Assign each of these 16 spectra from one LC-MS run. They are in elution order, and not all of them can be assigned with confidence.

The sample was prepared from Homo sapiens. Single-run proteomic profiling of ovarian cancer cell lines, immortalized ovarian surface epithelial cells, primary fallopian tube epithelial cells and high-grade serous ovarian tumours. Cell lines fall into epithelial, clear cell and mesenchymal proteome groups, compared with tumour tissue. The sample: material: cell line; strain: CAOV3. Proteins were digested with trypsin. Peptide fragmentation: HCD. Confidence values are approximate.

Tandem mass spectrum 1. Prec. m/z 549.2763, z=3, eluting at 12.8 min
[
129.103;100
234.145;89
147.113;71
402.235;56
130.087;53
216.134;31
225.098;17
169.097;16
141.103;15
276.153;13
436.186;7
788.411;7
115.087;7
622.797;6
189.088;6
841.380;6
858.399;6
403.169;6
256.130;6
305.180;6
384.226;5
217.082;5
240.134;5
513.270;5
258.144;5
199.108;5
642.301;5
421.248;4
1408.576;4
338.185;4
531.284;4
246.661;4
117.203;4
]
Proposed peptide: RAREETDKEEPASK
How sure: fairly confident
Peak labels: y1 +K = 147.11 | y2 +S = 234.15 | y3 +A = 305.18 | y4 +P = 402.24 | y5 +E = 531.28 | y7 +KE = 788.41 | b7 = 858.40 | b10++ +KEE = 622.80 | y1-H2O = 129.10 | y1-NH3 = 130.09 | y2-H2O = 216.13 | y4-H2O = 384.23 | y5-H2O = 513.27 | y6-H2O = 642.30 | b7-NH3 = 841.38 | internal PA-CO = 141.10 | internal PA = 169.10 | internal TD-CO = 189.09 | internal TD = 217.08 | internal KE-H2O = 240.13 | internal PAS = 256.13 | internal KE = 258.14

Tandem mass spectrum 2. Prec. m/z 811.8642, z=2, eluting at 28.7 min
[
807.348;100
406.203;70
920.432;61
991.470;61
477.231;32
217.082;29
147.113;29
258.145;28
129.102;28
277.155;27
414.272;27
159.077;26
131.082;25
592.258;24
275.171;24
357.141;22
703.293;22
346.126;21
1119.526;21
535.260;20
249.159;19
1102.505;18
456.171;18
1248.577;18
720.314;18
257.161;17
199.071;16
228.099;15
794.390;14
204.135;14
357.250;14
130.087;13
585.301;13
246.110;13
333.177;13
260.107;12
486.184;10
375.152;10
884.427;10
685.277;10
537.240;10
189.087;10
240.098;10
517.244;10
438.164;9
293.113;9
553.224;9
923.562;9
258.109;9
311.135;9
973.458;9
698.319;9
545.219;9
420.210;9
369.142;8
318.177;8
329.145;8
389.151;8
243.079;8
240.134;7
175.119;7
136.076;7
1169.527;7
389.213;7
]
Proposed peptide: SASEEQALSQDGSGEK
How sure: confident
Peak labels: y1 +K = 147.11 | y3 +GE = 333.18 | y4 +S = 420.21 | y5 +G = 477.23 | y6 +D = 592.26 | y7 +Q = 720.31 | y8 +S = 807.35 | y9 +L = 920.43 | y10 +A = 991.47 | y11 +Q = 1119.53 | y12 +E = 1248.58 | b2 +SA = 159.08 | b3 +S = 246.11 | b4 +E = 375.15 | b7 +EQA = 703.29 | y1-H2O = 129.10 | y1-NH3 = 130.09 | y2-H2O = 258.15 | y10-H2O = 973.46 | y11-NH3 = 1102.51 | b3-H2O = 228.10 | b4-H2O = 357.14 | b5-H2O = 486.18 | b7-H2O = 685.28 | a2 = 131.08 | internal SE-CO = 189.09 | internal SE-H2O = 199.07 | internal SE = 217.08 | internal EQ-H2O = 240.10 | internal EQ = 258.11 | internal EQA-H2O = 311.14 | internal EQA = 329.15 | internal SEE = 346.13

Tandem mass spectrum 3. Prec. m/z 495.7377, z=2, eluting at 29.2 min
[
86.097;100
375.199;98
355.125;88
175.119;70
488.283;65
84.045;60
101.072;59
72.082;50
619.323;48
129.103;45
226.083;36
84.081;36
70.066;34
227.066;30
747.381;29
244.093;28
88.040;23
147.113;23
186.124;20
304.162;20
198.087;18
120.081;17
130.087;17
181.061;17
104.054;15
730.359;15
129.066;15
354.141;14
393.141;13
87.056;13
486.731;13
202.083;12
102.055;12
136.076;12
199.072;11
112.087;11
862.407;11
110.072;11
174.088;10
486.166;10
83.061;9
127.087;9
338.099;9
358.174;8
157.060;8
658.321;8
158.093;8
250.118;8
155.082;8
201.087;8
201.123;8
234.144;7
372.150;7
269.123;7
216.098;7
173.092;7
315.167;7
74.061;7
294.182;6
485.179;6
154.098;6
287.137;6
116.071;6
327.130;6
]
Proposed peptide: QDQMIAER
How sure: confident
Peak labels: y1 +R = 175.12 | y2 +E = 304.16 | y3 +A = 375.20 | y4 +I = 488.28 | y5 +M = 619.32 | y6 +Q = 747.38 | y7 +D = 862.41 | b2 +QD = 244.09 | b3 +Q = 372.15 | y1-NH3 = 158.09 | y2-NH3 = 287.14 | y3-NH3 = 358.17 | y6-NH3 = 730.36 | b2-H2O = 226.08 | b2-NH3 = 227.07 | b3-H2O = 354.14 | b3-NH3 = 355.13 | b4-H2O = 485.18 | b4-NH3 = 486.17 | a1 = 101.07 | a2 = 216.10 | precursor-H2O++ = 486.73 | internal AE-CO = 173.09 | internal AE = 201.09 | Imm-E-H2O = 84.05 | Imm-L/I = 86.10 | Imm-D = 88.04 | Imm-E = 102.06 | Imm-M = 104.05 | Imm-R-NH3 = 112.09

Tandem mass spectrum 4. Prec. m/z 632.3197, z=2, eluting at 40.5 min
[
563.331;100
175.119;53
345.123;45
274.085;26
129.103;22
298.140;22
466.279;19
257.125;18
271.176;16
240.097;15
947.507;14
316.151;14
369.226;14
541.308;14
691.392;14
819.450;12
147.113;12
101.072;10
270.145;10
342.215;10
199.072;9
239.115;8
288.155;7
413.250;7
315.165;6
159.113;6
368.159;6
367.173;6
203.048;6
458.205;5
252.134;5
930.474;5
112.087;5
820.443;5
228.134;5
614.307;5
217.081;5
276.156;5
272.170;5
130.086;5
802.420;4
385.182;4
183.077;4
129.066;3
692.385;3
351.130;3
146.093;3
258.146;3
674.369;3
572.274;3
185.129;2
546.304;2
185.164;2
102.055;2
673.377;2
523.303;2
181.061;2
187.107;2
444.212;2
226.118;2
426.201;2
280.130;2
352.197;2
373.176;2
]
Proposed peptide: [Carbamyl]-SSVQQQPPPPR
How sure: fairly confident
Peak labels: y1 +R = 175.12 | y2 +P = 272.17 | y3 +P = 369.23 | y4 +P = 466.28 | y5 +P = 563.33 | y6 +Q = 691.39 | y7 +Q = 819.45 | y8 +Q = 947.51 | y3-NH3 = 352.20 | y5-NH3 = 546.30 | y6-NH3 = 674.37 | y7-NH3 = 802.42 | y8-NH3 = 930.47 | internal SVQ = 315.17 | internal QQQ = 385.18 | Imm-Q = 101.07 | Imm-R-NH3 = 112.09

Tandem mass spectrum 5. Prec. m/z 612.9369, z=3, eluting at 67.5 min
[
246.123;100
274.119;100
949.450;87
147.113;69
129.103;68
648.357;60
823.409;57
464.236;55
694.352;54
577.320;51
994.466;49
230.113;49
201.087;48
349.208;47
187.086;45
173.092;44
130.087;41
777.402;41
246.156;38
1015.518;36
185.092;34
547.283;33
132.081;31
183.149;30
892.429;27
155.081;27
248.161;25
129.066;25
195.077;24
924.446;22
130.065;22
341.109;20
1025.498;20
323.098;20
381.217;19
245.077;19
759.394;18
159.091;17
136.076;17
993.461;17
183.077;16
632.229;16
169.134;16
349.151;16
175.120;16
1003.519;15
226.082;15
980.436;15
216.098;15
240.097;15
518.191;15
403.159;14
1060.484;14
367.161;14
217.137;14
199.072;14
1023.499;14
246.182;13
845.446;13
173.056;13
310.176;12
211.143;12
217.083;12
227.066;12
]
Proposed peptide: SWEDNQQGDEALDTTK
How sure: confident
Peak labels: y1 +K = 147.11 | y2 +T = 248.16 | y3 +T = 349.21 | y4 +D = 464.24 | y5 +L = 577.32 | y6 +A = 648.36 | y7 +E = 777.40 | y8 +D = 892.43 | y9 +G = 949.45 | b2 +SW = 274.12 | b3 +E = 403.16 | b4 +D = 518.19 | b5 +N = 632.23 | y1-H2O = 129.10 | y1-NH3 = 130.09 | y7-H2O = 759.39 | y10-NH3 = 1060.48 | a2 = 246.12 | internal GD = 173.06 | internal EA-CO = 173.09 | internal EA-H2O = 183.08 | internal DT-H2O = 199.07 | internal EA = 201.09 | internal DT = 217.08 | internal ED-H2O = 227.07 | internal ED = 245.08 | Imm-W = 159.09

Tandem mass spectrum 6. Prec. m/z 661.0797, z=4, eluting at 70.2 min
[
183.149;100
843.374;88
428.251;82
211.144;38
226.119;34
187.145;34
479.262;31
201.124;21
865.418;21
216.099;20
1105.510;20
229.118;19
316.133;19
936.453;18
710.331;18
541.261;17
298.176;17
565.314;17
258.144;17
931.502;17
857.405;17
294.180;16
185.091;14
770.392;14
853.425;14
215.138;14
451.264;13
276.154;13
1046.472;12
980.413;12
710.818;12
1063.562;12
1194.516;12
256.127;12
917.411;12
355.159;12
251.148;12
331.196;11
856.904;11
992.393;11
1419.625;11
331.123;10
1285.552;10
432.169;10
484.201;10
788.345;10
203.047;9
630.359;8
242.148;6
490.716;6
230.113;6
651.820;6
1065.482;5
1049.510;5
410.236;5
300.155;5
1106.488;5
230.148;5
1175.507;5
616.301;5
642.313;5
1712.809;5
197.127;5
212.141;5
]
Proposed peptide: SAPLSQDTKPPVPQEEAGQDHPPSK as its M+1 isotope
How sure: fairly confident
Peak labels: y3 +PSK = 331.20 | y4 +P = 428.25 | y5 +H = 565.31 | y8 +GQD = 865.42 | y9 +A = 936.45 | y10 +E = 1065.48 | y11 +E = 1194.52 | y13 +PQ = 1419.63 | y13++ = 710.33 | y16 +PPV = 1712.81 | y16++ = 856.90 | b3 +SAP = 256.13 | y4-H2O = 410.24 | internal PPV = 294.18 | internal PLS = 298.18 | internal SQD = 331.12 | internal PQE = 355.16 | internal SQDT = 432.17 | internal PQEE = 484.20 | internal PLSQD = 541.26 | y16++ M+1 = 857.41

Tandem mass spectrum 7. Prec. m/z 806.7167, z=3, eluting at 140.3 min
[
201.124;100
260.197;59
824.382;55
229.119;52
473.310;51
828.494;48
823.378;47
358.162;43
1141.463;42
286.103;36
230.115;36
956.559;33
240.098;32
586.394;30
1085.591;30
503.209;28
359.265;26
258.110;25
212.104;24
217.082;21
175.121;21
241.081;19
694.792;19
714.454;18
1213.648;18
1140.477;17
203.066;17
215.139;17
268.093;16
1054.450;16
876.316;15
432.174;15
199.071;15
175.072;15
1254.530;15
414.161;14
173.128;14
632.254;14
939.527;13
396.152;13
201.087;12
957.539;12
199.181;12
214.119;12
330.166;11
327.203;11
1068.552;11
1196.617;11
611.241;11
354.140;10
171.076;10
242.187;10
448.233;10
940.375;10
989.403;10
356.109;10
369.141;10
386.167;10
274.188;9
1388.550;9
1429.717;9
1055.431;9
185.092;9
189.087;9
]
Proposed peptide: DSTQAEEDLSEQEQNQLNVLK
How sure: confident
Peak labels: y2 +LK = 260.20 | y3 +V = 359.27 | y4 +N = 473.31 | y5 +L = 586.39 | y6 +Q = 714.45 | y7 +N = 828.49 | y8 +Q = 956.56 | y9 +E = 1085.59 | y10 +Q = 1213.65 | y12 +SE = 1429.72 | b2 +DS = 203.07 | b4 +TQ = 432.17 | b5 +A = 503.21 | b6 +E = 632.25 | b8 +ED = 876.32 | b9 +L = 989.40 | y2-H2O = 242.19 | y8-NH3 = 939.53 | y9-NH3 = 1068.55 | y10-NH3 = 1196.62 | b3-H2O = 286.10 | b4-H2O = 414.16 | a2 = 175.07 | internal LNV = 327.20 | internal LSE = 330.17 | internal EDL = 358.16 | internal QEQ = 386.17

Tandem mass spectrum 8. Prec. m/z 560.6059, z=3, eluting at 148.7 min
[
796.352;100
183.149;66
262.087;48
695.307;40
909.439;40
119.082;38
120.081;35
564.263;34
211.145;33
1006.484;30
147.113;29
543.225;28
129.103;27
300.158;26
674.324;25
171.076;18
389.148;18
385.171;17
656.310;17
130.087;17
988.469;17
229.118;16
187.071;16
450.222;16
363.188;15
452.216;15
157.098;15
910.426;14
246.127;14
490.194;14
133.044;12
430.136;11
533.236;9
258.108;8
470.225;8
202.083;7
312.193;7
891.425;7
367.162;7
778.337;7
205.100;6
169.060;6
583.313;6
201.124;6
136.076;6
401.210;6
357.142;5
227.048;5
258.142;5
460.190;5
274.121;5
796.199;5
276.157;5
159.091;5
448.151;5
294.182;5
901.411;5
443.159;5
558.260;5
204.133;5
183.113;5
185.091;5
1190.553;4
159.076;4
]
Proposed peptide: TC[Carbamidomethyl]IDALPLTMNSSEK
How sure: confident
Peak labels: y1 +K = 147.11 | y2 +E = 276.16 | y3 +S = 363.19 | y4 +S = 450.22 | y5 +N = 564.26 | y6 +M = 695.31 | y7 +T = 796.35 | y8 +L = 909.44 | y9 +P = 1006.48 | b2 +TC[Carbamidomethyl] = 262.09 | b4 +ID = 490.19 | b6 +AL = 674.32 | y1-H2O = 129.10 | y1-NH3 = 130.09 | y2-H2O = 258.14 | y5-NH3++ = 274.12 | y7-H2O = 778.34 | y8-H2O = 891.43 | y9-H2O = 988.47 | b5-H2O = 543.23 | b6-H2O = 656.31 | internal DA-CO = 159.08 | internal LP-CO = 183.15 | internal DA = 187.07 | internal ID-CO = 201.12 | internal NS = 202.08 | internal LP = 211.15 | internal ID = 229.12 | internal PLT-H2O = 294.18 | internal IDA = 300.16 | internal PLT = 312.19 | internal C[Carbamidomethyl]ID = 389.15 | internal C[Carbamidomethyl]IDA = 460.19 | Imm-C(cam) = 133.04

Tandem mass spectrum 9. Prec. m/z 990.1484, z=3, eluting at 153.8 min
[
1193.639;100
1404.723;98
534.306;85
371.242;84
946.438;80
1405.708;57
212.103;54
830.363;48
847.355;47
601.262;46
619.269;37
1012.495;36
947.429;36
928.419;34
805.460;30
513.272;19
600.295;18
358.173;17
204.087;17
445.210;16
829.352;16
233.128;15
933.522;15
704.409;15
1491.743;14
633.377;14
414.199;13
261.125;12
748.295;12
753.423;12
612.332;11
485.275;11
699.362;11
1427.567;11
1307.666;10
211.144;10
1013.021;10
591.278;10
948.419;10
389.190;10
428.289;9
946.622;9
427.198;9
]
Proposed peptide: VSC[Carbamidomethyl]SPTSGAVPPYSSSPNPYQTAVYPVR
How sure: fairly confident
Peak labels: y3 +PVR = 371.24 | y4 +Y = 534.31 | y5 +V = 633.38 | y6 +A = 704.41 | y7 +T = 805.46 | y8 +Q = 933.52 | y10 +PY = 1193.64 | y11 +N = 1307.67 | y12 +P = 1404.72 | y13 +S = 1491.74 | b9 = 847.36 | b10 +V = 946.44 | b9-H2O = 829.35 | b10-H2O = 928.42 | internal PN = 212.10 | internal PY-CO = 233.13 | internal PY = 261.13 | internal PTSGA = 414.20 | internal PPYS = 445.21 | internal PTSGAV = 513.27

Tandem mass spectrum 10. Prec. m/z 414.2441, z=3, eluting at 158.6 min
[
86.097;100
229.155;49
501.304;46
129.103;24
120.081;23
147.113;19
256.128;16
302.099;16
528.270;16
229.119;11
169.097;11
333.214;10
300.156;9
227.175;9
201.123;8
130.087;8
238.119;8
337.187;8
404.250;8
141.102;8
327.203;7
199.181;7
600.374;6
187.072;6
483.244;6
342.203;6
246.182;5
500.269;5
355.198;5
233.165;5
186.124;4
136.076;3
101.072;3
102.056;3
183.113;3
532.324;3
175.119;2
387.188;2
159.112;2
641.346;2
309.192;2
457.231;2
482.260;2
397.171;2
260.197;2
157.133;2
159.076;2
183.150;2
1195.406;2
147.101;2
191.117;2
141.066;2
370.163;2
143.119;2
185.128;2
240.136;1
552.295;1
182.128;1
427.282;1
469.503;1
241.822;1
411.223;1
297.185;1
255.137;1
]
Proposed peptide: LDADLLVPASVK
How sure: confident
Peak labels: y1 +K = 147.11 | y2 +V = 246.18 | y3 +S = 333.21 | y4 +A = 404.25 | y5 +P = 501.30 | y6 +V = 600.37 | b2 +LD = 229.12 | b3 +A = 300.16 | b5 +DL = 528.27 | b6 +L = 641.35 | y1-H2O = 129.10 | y1-NH3 = 130.09 | y2-NH3 = 229.16 | b4-H2O = 397.17 | a2 = 201.12 | a5 = 500.27 | internal AS-H2O = 141.07 | internal PA-CO = 141.10 | internal AS = 159.08 | internal PA = 169.10 | internal DA = 187.07 | internal LL-CO = 199.18 | internal LL = 227.18 | internal PAS-H2O = 238.12 | internal PAS = 256.13 | internal DAD = 302.10 | internal DLL = 342.20 | internal VPAS = 355.20 | Imm-L/I = 86.10

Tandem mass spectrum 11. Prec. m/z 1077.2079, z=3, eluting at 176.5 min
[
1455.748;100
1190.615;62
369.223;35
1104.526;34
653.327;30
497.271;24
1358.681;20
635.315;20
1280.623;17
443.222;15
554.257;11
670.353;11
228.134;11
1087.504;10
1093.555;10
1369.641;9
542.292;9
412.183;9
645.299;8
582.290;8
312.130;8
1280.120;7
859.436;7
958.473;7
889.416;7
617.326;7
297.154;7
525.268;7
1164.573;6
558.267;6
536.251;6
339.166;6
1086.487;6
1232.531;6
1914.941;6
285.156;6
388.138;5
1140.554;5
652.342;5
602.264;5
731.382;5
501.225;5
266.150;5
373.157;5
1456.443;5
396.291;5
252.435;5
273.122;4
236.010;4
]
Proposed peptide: VGGTNLGAPGAFGQSPFSQPPAPPHQNTFPPR as its M+1 isotope
How sure: fairly confident
Peak labels: y3 +PPR = 369.22 | y6 +NTF = 731.38 | y7 +Q = 859.44 | y9 +PH = 1093.56 | y10 +P = 1190.62 | y12 +PA = 1358.68 | y13 +P = 1455.75 | y17 = 1914.94 | y24++ = 1280.12 | b6 = 542.29 | b8 +GA = 670.35 | b4-H2O = 297.15 | b5-NH3 = 412.18 | b6-NH3 = 525.27 | b7-NH3 = 582.29 | b8-H2O = 652.34 | b8-NH3 = 653.33 | internal NL = 228.13 | internal PPA = 266.15 | internal NLG = 285.16 | internal PGAFGQ = 558.27 | y24++ M+1 = 1280.62

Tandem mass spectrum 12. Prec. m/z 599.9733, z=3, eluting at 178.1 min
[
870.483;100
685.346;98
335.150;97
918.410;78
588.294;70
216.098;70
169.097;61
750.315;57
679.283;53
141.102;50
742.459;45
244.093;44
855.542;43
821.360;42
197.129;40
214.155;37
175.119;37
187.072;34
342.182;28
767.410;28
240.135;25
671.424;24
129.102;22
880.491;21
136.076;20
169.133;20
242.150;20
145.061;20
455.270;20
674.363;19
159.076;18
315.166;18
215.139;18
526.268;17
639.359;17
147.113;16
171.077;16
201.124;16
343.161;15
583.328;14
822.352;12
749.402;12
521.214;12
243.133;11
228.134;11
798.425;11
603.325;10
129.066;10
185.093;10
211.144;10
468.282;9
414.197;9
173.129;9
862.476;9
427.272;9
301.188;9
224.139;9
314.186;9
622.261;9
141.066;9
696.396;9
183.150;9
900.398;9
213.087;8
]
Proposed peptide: QLPSPPFLPAAGTADC[Carbamidomethyl]R
How sure: confident
Peak labels: y1 +R = 175.12 | y2 +C[Carbamidomethyl] = 335.15 | y4 +AD = 521.21 | y5 +T = 622.26 | y6 +G = 679.28 | y7 +A = 750.32 | y8 +A = 821.36 | y9 +P = 918.41 | b2 +QL = 242.15 | b7 = 767.41 | b8 +L = 880.49 | y9-H2O = 900.40 | b2-H2O = 224.14 | b7-H2O = 749.40 | b8-H2O = 862.48 | a2 = 214.16 | internal PAA = 240.14 | internal PPF = 342.18 | internal PSPPF = 526.27

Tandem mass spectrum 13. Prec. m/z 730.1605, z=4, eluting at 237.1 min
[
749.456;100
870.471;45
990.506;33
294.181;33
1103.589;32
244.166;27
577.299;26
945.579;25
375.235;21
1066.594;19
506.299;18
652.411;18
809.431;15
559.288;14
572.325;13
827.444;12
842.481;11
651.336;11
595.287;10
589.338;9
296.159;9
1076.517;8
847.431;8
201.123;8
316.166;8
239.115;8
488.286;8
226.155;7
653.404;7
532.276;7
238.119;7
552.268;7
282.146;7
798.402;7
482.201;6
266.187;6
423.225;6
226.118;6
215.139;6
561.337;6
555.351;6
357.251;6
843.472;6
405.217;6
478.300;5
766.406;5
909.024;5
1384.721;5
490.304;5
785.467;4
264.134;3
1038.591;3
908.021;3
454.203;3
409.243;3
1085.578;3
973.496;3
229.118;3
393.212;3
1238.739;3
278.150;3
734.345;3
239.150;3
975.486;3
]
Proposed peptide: KQPAFPASYIPPSPPTPPVPVPPPTLPK
How sure: fairly confident
Peak labels: y2 +PK = 244.17 | y3 +L = 357.25 | y5 +PT = 555.35 | y6 +P = 652.41 | y7 +P = 749.46 | y7++ = 375.24 | y9 +PV = 945.58 | y18++ = 908.02 | b5 = 572.33 | b8 +PAS = 827.44 | b9 +Y = 990.51 | b10 +I = 1103.59 | b13 +PPS = 1384.72 | y2-H2O = 226.16 | b2-H2O = 239.15 | b5-NH3++ = 278.15 | b8-H2O = 809.43 | b8-H2O++ = 405.22 | b10-H2O = 1085.58 | internal TL = 215.14 | internal QP = 226.12 | internal PPS-H2O = 264.13 | internal PPS = 282.15 | internal PPV = 294.18 | internal PPT = 296.16 | internal PAF = 316.17 | internal PPTP = 393.21 | internal PPTL = 409.24 | internal PVPPP = 488.29 | internal PPVPV = 490.30 | internal PPPTL = 506.30 | internal PASYI = 532.28 | internal PPSPPT = 577.30 | internal PPTPPV = 589.34

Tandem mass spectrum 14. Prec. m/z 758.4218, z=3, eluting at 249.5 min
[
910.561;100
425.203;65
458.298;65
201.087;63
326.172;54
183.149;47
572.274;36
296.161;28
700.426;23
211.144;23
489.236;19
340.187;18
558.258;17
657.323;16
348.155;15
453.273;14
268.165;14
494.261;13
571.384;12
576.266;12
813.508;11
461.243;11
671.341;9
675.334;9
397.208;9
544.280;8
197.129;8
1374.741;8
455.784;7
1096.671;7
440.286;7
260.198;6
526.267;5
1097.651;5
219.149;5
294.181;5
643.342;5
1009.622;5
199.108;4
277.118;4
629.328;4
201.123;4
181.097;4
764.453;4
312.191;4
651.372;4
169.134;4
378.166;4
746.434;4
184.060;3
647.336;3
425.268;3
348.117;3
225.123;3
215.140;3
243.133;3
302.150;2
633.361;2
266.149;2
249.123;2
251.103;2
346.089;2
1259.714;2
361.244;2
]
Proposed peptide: Q[Deamidated]LAEFVPLDYSVPIEIPTIK
How sure: fairly confident
Peak labels: y2 +IK = 260.20 | y3 +T = 361.24 | y4 +P = 458.30 | y5 +I = 571.38 | y6 +E = 700.43 | y7 +I = 813.51 | y8 +P = 910.56 | y8++ = 455.78 | y9 +V = 1009.62 | y10 +S = 1096.67 | y11 +Y = 1259.71 | y12 +D = 1374.74 | b2 +Q[Deamidated]L = 243.13 | y4-H2O = 440.29 | b2-H2O = 225.12 | b3-H2O = 296.16 | b4-H2O = 425.20 | b5-H2O = 572.27 | b6-H2O = 671.34 | a2 = 215.14 | internal VP-CO = 169.13 | internal PT-H2O = 181.10 | internal PL-CO = 183.15 | internal VP = 197.13 | internal PT = 199.11 | internal AE = 201.09 | internal PL = 211.14 | internal EF-CO = 249.12 | internal YS = 251.10 | internal EF = 277.12 | internal IPT-H2O = 294.18 | internal IPT = 312.19 | internal PLD = 326.17 | internal PIE = 340.19 | internal AEF = 348.16 | internal PIEI = 453.27 | internal LAEF = 461.24 | internal PLDY = 489.24 | internal PLDYS = 576.27 | internal PIEIPT = 651.37 | internal PLDYSV = 675.33

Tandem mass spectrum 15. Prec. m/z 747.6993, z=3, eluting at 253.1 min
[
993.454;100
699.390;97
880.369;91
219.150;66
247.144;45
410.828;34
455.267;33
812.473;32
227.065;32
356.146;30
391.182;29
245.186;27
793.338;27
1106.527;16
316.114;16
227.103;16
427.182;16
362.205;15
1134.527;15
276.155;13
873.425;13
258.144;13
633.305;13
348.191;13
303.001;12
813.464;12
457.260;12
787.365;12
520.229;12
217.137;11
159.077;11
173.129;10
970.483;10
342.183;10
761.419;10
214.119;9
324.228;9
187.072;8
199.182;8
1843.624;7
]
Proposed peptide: VFTPEEAVNFILSC[Carbamidomethyl]LEDEK as its M+1 isotope
How sure: fairly confident
Peak labels: y2 +EK = 276.16 | y3 +D = 391.18 | y4 +E = 520.23 | y5 +L = 633.31 | y6 +C[Carbamidomethyl] = 793.34 | y7 +S = 880.37 | y8 +L = 993.45 | y9 +I = 1106.53 | b2 +VF = 247.14 | b3 +T = 348.19 | b8 = 873.43 | y2-H2O = 258.14 | a2 = 219.15 | internal VN = 214.12 | internal PE = 227.10 | internal PEE = 356.15 | internal PEEA = 427.18

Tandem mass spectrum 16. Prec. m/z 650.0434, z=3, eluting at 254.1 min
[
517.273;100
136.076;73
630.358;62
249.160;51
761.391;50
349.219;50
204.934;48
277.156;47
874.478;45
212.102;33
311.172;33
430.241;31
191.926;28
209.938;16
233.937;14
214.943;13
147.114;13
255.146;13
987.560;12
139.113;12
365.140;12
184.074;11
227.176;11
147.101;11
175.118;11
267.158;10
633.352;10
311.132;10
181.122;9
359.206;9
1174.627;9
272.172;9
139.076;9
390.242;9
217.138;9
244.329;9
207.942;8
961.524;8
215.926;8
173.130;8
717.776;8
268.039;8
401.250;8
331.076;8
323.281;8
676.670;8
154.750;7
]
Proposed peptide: YLLLFPNVLLMLSASPR as its M+1 isotope
How sure: leaning
Close rivals: YLLLFPN[Deamidated]VLLMLSASPR [doubtful]
The 1 Da shift has two readings: isotope or deamidation.
Peak labels, taking the likeliest candidate: y1 +R = 175.12 | y2 +P = 272.17 | y3 +S = 359.21 | y4 +A = 430.24 | y5 +S = 517.27 | y6 +L = 630.36 | y7 +M = 761.39 | y8 +L = 874.48 | y9 +L = 987.56 | b2 +YL = 277.16 | b3 +L = 390.24 | y2-NH3 = 255.15 | a2 = 249.16 | internal PN = 212.10 | internal LL = 227.18 | internal PNV = 311.17 | Imm-Y = 136.08